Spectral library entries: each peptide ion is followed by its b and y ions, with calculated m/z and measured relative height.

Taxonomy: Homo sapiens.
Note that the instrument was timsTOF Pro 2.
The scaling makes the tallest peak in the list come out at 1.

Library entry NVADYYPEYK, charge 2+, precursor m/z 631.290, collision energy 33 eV
285.156;0.42 <b3>
310.176;0.53 <y2>
400.183;0.44 <b4>
536.271;0.57 <y4>
563.246;0.64 <b5>
699.335;0.73 <y5>
862.398;0.46 <y6>
977.425;0.39 <y7>
1048.462;1.00 <y8>

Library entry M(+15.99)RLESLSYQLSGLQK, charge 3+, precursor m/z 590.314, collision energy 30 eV
387.229;0.36 <y7 2+>
388.255;0.50 <y3>
417.228;1.00 <b3>
445.277;0.20 <y4>
468.761;0.67 <y8 2+>
532.309;0.40 <y5>
546.270;0.39 <b4>
562.774;0.42 <b9 2+>
619.316;0.16 <b10 2+>
633.302;0.53 <b5>
645.393;0.61 <y6>
746.387;0.44 <b6>
773.452;0.40 <y7>
833.419;0.37 <b7>
936.515;0.32 <y8>
996.482;0.04 <b8>
1124.541;0.30 <b9>
1381.678;0.15 <b12>

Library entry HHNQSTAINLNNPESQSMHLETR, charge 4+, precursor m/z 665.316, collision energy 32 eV
275.125;0.61 <b2>
276.167;0.71 <y2>
353.157;0.52 <b6 2+>
388.675;0.69 <b7 2+>
393.700;1.00 <y6 2+>
445.217;0.67 <b8 2+>
502.239;0.68 <b9 2+>
517.227;0.43 <b4>
518.293;0.30 <y4>
558.781;0.90 <b10 2+>
655.352;0.51 <y5>
657.809;0.79 <y11 2+>
705.306;0.42 <b6>
714.830;0.71 <y12 2+>
771.852;0.87 <y13 2+>
776.343;0.35 <b7>
828.394;0.62 <y14 2+>
873.425;0.23 <y7>
885.415;0.54 <y15 2+>
889.427;0.67 <b8>
1003.470;0.73 <b9>
1088.515;0.23 <y9>
1116.554;0.51 <b10>
1217.558;0.32 <y10>
1230.597;0.25 <b11>
1314.611;0.45 <y11>

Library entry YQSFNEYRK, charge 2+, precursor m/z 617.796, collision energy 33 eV
379.161;0.44 <b3>
466.277;0.34 <y3>
709.363;0.42 <y5>
856.431;0.31 <y6>
932.378;0.35 <b7>
943.463;1.00 <y7>
1071.522;0.22 <y8>

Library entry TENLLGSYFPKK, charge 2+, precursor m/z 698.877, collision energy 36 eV
231.098;0.32 <b2>
345.140;1.00 <b3>
372.261;0.49 <y3>
458.225;0.77 <b4>
826.446;0.41 <y7>
939.530;0.43 <y8>
1052.614;0.28 <y9>
1166.657;0.57 <y10>

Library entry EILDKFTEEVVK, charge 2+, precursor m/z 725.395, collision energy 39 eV
243.134;0.86 <b2>
246.181;0.65 <y2>
471.245;0.67 <b4>
474.292;0.44 <y4>
599.340;0.70 <b5>
603.335;0.55 <y5>
704.383;0.71 <y6>
746.408;0.58 <b6>
851.451;1.00 <y7>
976.499;0.37 <b8>
979.546;0.84 <y8>
1094.573;0.70 <y9>
1105.541;0.61 <b9>
1204.610;0.59 <b10>
1207.657;0.52 <y10>
1303.678;0.75 <b11>

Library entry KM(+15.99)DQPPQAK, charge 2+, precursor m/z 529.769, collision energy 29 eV
391.165;0.47 <b3>
443.261;0.49 <y4>
519.223;1.00 <b4>
540.314;0.49 <y5>
668.373;0.91 <y6>
783.400;0.55 <y7>
841.387;0.35 <b7>
912.424;0.47 <b8>
930.435;0.73 <y8>